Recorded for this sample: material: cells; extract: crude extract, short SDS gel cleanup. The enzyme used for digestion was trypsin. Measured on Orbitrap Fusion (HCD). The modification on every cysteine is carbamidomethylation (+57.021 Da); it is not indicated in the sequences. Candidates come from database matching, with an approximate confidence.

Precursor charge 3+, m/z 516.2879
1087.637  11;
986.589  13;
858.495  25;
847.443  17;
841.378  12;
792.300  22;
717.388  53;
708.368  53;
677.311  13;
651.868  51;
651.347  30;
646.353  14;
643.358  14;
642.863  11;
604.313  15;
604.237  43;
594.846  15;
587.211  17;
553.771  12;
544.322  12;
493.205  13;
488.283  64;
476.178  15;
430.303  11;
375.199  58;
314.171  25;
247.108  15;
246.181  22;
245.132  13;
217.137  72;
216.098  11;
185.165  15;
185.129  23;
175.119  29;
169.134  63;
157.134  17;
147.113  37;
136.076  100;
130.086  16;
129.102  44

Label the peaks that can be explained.
147.11	y1+
246.18	y2+
430.30	y4+
858.50	y8+
986.59	y9+
1087.64	y10+
544.32	y10++
594.85	y11++
651.87	y12++
717.39	y13++
245.13	b2+
651.35	b12++
129.10	y1-H2O+
130.09	y1-NH3+
642.86	y12-H2O++
643.36	y12-NH3++
217.14	a2+
157.13	IA-CO internal
185.13	IA internal
216.10	NT internal

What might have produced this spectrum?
{"IMNTTKEEGIALVK": 0.99}

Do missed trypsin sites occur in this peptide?
1, C-terminal to K6.

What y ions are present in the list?
y1, y2, y4, y8, y9, y10, y11, y12 and y13.